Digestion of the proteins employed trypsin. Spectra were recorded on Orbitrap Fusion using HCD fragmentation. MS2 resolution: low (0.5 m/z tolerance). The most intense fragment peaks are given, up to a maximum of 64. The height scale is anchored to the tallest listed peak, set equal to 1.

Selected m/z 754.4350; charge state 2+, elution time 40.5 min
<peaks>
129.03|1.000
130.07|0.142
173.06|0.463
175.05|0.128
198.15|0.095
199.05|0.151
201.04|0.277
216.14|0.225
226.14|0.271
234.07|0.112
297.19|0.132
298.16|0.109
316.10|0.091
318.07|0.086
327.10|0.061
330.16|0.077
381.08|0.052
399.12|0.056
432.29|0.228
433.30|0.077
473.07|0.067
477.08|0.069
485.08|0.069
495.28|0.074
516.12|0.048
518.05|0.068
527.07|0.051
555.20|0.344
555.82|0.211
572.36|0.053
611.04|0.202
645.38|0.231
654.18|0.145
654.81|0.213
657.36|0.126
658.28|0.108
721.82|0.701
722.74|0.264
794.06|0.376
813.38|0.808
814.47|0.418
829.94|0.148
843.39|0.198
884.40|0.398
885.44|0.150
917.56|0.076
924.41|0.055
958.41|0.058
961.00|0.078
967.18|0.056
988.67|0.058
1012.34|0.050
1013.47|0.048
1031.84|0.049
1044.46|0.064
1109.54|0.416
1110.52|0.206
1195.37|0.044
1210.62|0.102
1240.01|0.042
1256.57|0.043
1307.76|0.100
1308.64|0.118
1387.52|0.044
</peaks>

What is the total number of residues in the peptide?
Length: 14 residues.

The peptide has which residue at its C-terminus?
R, that is, arginine.

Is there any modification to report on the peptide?
Nope.

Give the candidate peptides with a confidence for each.
SLPTPKAPAPPLYR
How sure: very high, 99%

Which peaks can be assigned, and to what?
173.06 → a2+
175.05 → y1+
201.04 → b2+
381.08 → b4-H2O+
399.12 → b4+
432.29 → b9++
555.20 → y10++
645.38 → y5+
654.81 → y12++
813.38 → y7+
814.47 → y7+ 13C
884.40 → y8+
885.44 → y8+ 13C
1109.54 → y10+
1110.52 → y10+ 13C
1210.62 → y11+
1307.76 → y12+